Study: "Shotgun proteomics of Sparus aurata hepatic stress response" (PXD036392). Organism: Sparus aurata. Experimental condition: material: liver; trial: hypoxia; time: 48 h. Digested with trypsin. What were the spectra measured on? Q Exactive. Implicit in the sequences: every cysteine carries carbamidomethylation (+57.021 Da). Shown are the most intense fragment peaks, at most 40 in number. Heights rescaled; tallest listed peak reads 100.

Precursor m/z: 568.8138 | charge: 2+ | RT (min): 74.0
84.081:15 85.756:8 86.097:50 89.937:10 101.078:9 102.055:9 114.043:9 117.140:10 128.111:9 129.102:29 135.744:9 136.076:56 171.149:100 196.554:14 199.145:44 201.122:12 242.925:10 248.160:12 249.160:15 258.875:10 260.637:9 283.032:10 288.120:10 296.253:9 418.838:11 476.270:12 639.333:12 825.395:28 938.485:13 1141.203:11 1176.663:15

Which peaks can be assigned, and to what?
84.081 (imm(K-NH3)); 86.097 (imm(L/I)); 102.055 (imm(E)); 129.102 (y1-H2O); 136.076 (imm(Y)); 171.149 (a2); 199.145 (b2); 248.160 (y2); 476.270 (y4); 639.333 (y5); 825.395 (y7); 938.485 (y8)

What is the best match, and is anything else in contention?
VVLGEYDLTK (0.99)

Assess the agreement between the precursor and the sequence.
With a calculated m/z of 568.8135, the error comes to +0.5 ppm.

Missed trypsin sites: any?
There are none.

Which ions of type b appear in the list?
b2.